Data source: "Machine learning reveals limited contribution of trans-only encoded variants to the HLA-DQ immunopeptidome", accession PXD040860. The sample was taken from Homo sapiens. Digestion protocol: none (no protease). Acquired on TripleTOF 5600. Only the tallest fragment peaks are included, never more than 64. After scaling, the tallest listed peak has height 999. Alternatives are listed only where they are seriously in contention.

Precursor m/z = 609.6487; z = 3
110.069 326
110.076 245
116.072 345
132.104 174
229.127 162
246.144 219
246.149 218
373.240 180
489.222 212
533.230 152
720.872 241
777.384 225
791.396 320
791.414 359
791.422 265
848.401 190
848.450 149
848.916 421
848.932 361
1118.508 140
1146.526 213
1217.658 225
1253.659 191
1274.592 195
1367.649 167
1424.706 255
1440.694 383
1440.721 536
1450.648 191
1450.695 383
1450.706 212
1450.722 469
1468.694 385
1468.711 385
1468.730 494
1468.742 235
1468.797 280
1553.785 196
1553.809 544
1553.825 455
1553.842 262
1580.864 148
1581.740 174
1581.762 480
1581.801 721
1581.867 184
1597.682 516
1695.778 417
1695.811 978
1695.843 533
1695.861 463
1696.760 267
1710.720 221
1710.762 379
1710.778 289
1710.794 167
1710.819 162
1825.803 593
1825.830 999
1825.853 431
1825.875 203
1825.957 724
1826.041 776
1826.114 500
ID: FPRHTNASARDNTINL (prob. 0.90)
Modified residues: none
Molecular formula: C77H123N27O25
Observed mass: 1825.924 Da
Residues whose order the peaks leave open: F1-D11
What each peak is:
110.069 326 imm(H)
110.076 245 ?
116.072 345 ?
132.104 174 y1+
229.127 162 y2-NH3+
246.144 219 y2+
246.149 218 ?
373.240 180 a3+
489.222 212 ?
533.230 152 ?
720.872 241 ?
777.384 225 ?
791.396 320 b14++
791.414 359 ?
791.422 265 ?
848.401 190 b15++
848.450 149 ?
848.916 421 ?
848.932 361 ?
1118.508 140 ?
1146.526 213 ?
1217.658 225 ?
1253.659 191 b11+
1274.592 195 ?
1367.649 167 b12+
1424.706 255 ?
1440.694 383 ?
1440.721 536 a13+
1450.648 191 ?
1450.695 383 b13-H2O+
1450.706 212 ?
1450.722 469 ?
1468.694 385 ?
1468.711 385 b13+
1468.730 494 ?
1468.742 235 ?
1468.797 280 ?
1553.785 196 ?
1553.809 544 a14+
1553.825 455 ?
1553.842 262 ?
1580.864 148 ?
1581.740 174 ?
1581.762 480 ?
1581.801 721 b14+
1581.867 184 ?
1597.682 516 ?
1695.778 417 ?
1695.811 978 ?
1695.843 533 b15+
1695.861 463 ?
1696.760 267 ?
1710.720 221 ?
1710.762 379 ?
1710.778 289 ?
1710.794 167 ?
1710.819 162 ?
1825.803 593 ?
1825.830 999 ?
1825.853 431 ?
1825.875 203 ?
1825.957 724 ?
1826.041 776 ?
1826.114 500 ?